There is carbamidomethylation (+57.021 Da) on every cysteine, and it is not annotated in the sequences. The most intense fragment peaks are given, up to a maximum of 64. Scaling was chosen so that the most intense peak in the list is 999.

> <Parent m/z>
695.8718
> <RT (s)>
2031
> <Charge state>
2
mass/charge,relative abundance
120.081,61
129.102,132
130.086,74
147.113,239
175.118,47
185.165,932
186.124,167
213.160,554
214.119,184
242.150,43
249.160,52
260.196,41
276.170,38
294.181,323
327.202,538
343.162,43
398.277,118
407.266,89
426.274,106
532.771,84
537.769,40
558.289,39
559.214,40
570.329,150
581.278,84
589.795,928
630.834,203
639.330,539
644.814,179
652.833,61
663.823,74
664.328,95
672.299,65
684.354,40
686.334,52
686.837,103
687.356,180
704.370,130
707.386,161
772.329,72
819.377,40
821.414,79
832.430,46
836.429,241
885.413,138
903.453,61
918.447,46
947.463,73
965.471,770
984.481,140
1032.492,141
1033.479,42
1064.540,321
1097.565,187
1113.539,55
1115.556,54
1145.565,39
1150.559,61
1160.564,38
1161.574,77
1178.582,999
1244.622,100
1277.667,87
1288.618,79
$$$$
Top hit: IVNVEEHYIFK (very strong, 99%)
Modified residues: none; Molecular formula: C66H99N15O18; Precursor error: -0.1 ppm; Explained intensity: 79%; Precursor neutral mass: 1389.729 Da; Order taken from the database: none
Peak identities: 120.081 imm F, 129.102 y1-H2O, 130.086 y1-NH3, 147.113 y1, 185.165 a2, 186.124 internal VN-CO, 213.160 b2, 214.119 internal VN, 276.170 y2-H2O, 294.181 y2, 327.202 b3, 343.162 internal NVE, 398.277 a4, 407.266 y3, 426.274 b4, 532.771 y8^2, 559.214 internal EEHY, 570.329 y4, 581.278 y9-NH3^2, 589.795 y9^2, 639.330 y10^2, 684.354 b6, 687.356 parent-NH3^2, 707.386 y5, 821.414 b7, 836.429 y6, 947.463 y7-H2O, 965.471 y7, 984.481 b8, 1064.540 y8, 1097.565 b9, 1160.564 y9-H2O, 1178.582 y9, 1244.622 b10

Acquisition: Recorded for this sample: run type: standard. Fragmentation = HCD. Origin: chemical peptide synthesis.